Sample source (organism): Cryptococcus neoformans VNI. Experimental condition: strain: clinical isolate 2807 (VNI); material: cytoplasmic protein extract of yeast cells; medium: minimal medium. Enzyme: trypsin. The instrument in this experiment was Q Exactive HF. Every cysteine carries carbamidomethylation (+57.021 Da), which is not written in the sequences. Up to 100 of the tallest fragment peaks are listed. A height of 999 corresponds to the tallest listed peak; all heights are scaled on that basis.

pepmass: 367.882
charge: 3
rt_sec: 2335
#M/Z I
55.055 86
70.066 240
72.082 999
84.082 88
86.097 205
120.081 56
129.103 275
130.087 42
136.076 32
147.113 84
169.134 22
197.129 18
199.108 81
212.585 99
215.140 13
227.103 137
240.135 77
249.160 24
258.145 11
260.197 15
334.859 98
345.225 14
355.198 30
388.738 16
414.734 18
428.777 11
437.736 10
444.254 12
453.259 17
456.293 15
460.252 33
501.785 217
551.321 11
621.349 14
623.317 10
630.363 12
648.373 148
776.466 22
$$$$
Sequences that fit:
#1 VPEKPGSFLK (confident)
Modified residues: none; Molecular formula: C52H84N12O14; Calculated monoisotopic mass: 1100.6230 Da; Explained intensity: 89%; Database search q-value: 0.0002; Taxon: Cryptococcus neoformans
Peak identities:
72.082: imm. V
129.103: y1-H2O
70.066: imm. P
501.785: y9++
86.097: imm. L/I
648.373: y6
227.103: PE internal
334.859: y9+++
84.082: imm. K-NH3
147.113: y1
199.108: PE-CO internal
240.135: EK-H2O internal
120.081: imm. F
130.087: y1-NH3
355.198: PEK internal
776.466: y7
169.134: a2
197.129: b2
453.259: y8++
388.738: y7++
260.197: y2
630.363: y6-H2O
444.254: y8-H2O++
551.321: b5
258.145: EK internal